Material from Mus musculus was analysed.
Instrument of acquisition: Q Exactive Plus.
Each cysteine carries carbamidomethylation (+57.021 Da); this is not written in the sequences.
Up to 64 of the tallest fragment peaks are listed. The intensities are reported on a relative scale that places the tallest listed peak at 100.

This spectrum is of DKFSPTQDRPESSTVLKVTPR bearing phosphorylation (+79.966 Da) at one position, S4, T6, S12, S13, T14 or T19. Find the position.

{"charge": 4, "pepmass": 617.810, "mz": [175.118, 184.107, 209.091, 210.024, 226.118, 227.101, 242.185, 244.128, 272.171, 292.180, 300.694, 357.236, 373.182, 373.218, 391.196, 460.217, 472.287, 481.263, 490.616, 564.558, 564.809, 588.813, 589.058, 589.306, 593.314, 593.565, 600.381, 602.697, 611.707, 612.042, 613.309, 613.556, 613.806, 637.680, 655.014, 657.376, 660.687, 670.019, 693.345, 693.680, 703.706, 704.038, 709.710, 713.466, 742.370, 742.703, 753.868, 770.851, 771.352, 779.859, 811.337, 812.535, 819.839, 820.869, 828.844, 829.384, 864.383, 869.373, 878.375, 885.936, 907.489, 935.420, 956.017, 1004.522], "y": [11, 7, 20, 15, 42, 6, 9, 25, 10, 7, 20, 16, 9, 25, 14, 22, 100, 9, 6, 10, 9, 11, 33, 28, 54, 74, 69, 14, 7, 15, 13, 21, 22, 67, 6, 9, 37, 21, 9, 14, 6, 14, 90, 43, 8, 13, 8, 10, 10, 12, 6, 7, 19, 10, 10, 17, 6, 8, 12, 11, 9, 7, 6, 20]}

The modification is located at S4, i.e. DKFS[Phospho]PTQDRPESSTVLKVTPR. On the basis of y17 3+ at 637.680, y16 2+ at 907.489 and y17 2+ at 956.017, the site that fits is S4, not T6. For y17 3+ at 637.680, y12 2+ at 657.376 and y16 2+ at 907.489, S4 gives a match and placement on S12 gives none. Compatible with y17 3+ at 637.680, y12 2+ at 657.376 and y16 2+ at 907.489: S4. Not compatible: S13.

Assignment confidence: 98%
Annotation: 472.287 (y4), 593.565 (precursor-H3PO4 4+ isotope), 600.381 (y5), 637.680 (y17 3+), 593.314 (precursor-H3PO4 4+), 713.466 (y6), 226.118 (b2-H2O), 589.058 (y20 4+), 589.306 (y20 4+ isotope), 244.128 (b2), 373.218 (y3), 460.217 (b4-H3PO4), 613.806 (precursor-NH3 4+ isotope), 613.556 (precursor-NH3 4+), 300.694 (y5 2+), 819.839 (b14-H2O 2+), 829.384 (b15-H3PO4 2+), 357.236 (y6 2+), 693.680 (y18 3+ isotope), 391.196 (b3), 742.703 (y19 3+ isotope), 613.309 (precursor-H2O 4+), 878.375 (b15 2+), 779.859 (b14-H3PO4 2+), 175.118 (y1), 885.936 (b16-H3PO4 2+), 828.844 (b14 2+), 272.171 (y2), 242.185 (int LK), 373.182 (b3-H2O), 693.345 (y18 3+), 657.376 (y12 2+), 907.489 (y16 2+), 742.370 (y19 3+), 869.373 (b15-H2O 2+), 812.535 (y7), 292.180 (y5-NH3 2+), 956.017 (y17 2+), 227.101 (b2-NH3), 490.616 (y13 3+)